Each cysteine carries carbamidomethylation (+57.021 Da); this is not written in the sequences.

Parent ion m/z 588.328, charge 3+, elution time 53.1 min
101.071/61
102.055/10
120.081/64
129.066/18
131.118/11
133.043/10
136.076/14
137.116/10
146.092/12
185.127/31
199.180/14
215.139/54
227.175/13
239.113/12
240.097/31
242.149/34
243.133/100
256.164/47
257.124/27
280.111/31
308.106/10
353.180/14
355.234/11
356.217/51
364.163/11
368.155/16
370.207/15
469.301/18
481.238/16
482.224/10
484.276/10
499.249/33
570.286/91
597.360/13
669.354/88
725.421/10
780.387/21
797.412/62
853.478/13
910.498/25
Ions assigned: imm Q 101.07 | imm E 102.06 | y1 185.13 | int(IL-CO) 199.18 | a2 215.14 | int(IL) 227.18 | int(LQ) 242.15 | b2 243.13 | y2 256.16 | int(QQ) 257.12 | int(ILQ) 355.23 | b3 356.22 | int(LQQ) 370.21 | b4 469.30 | y4-H2O 481.24 | y4-NH3 482.22 | int(EILQ) 484.28 | y4 499.25 | y5 570.29 | b5 597.36 | y6 669.35 | b6 725.42 | y7-NH3 780.39 | y7 797.41 | b7 853.48 | y8 910.50
Suggested sequence: LEILQQQLQVANEAR[+10.0083] - 98%
PTMs: a heavy SILAC label on R15 | Elemental formula: C69[13C]6H129N19[15N]4O25 | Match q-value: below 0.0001 | Source protein: Nuclear mitotic apparatus protein 1 (NUMA1, Q14980) | Protein's organism: Homo sapiens | Measured neutral mass: 1761.962 Da

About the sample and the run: Sample source (organism): Homo sapiens. Experimental condition: strain: HEK293T; material: nuclear extract pull-down; extract: mononucleosome pull-down, in-gel digest; bait: H2AK119ub1 mononucleosome and unmodified H2A mononucleosome mixed. The enzyme used for digestion was trypsin. Acquisition: HCD on Q Exactive.